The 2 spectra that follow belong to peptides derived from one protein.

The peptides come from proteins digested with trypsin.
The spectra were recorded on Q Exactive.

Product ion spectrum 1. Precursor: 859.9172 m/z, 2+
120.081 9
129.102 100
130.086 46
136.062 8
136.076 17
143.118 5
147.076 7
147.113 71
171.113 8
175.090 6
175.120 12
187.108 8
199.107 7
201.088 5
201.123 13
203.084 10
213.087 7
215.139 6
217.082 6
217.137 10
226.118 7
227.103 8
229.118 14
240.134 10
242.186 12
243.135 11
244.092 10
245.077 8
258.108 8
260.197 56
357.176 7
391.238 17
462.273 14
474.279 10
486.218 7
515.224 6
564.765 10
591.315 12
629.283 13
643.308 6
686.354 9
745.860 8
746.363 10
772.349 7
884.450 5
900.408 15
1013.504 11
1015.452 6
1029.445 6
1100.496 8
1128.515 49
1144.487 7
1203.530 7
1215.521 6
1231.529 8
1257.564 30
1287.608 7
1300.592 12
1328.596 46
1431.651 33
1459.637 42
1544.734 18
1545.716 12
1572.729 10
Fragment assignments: {"147.113": "y1", "260.197": "y2", "391.238": "y3", "462.273": "y4", "591.315": "y5", "745.860": "y12²⁺", "229.118": "b2", "357.176": "b3", "486.218": "b4", "884.450": "b7", "1013.504": "b8", "1128.515": "b9", "564.765": "b9²⁺", "1257.564": "b10", "629.283": "b10²⁺", "1328.596": "b11", "1459.637": "b12", "1572.729": "b13", "129.102": "y1-H2O", "130.086": "y1-NH3", "242.186": "y2-H2O", "201.123": "a2", "1544.734": "a13", "175.090": "int AM-CO", "201.088": "int EA", "203.084": "int AM", "215.139": "int EL-CO", "217.082": "int ED-CO", "243.135": "int EL", "244.092": "int DQ", "245.077": "int ED", "258.108": "int QE", "746.363": "y12²⁺ 13C"}
Peptide matches:
* IDQELREEDEAMLK, probability 99%

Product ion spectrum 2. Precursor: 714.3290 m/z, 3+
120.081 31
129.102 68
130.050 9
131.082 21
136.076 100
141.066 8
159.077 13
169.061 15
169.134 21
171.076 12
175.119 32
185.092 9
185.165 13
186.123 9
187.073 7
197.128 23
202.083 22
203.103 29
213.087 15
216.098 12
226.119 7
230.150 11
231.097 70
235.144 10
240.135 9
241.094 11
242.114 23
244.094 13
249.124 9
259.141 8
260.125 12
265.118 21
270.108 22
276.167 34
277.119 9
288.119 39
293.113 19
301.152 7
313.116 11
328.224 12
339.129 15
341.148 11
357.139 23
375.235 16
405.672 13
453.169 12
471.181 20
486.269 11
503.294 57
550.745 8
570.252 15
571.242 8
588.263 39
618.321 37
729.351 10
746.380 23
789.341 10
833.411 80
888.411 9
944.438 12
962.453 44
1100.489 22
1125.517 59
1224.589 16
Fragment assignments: {"175.119": "y1", "276.167": "y2", "375.235": "y3", "503.294": "y4", "618.321": "y5", "746.380": "y6", "833.411": "y7", "962.453": "y8", "1125.517": "y9", "1224.589": "y10", "130.050": "b1", "187.073": "b2", "288.119": "b3", "588.263": "b6", "259.141": "y2-NH3", "486.269": "y4-NH3", "301.152": "y5-NH3²⁺", "729.351": "y6-NH3", "944.438": "y8-H2O", "169.061": "b2-H2O", "270.108": "b3-H2O", "357.139": "b4-H2O", "471.181": "b5-H2O", "570.252": "b6-H2O", "571.242": "b6-NH3", "159.077": "a2", "260.125": "a3", "202.083": "int SN", "216.098": "int SQ", "244.094": "int QD", "265.118": "int YE-CO", "293.113": "int YE", "136.076": "imm(Y)"}
Peptide matches:
* (+42.01)-SGTSNVGNSAVYESQDQVTR, probability 99%

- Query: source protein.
  Uncharacterized protein (AA0117_g9792, A0A177DLT8, Alternaria alternata).

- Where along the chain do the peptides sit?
  SGTSNVGNSAVYESQDQVTR (2-21), IDQELREEDEAMLK (99-112).

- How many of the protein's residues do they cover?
  Sequence coverage: 34/117 residues, 29%.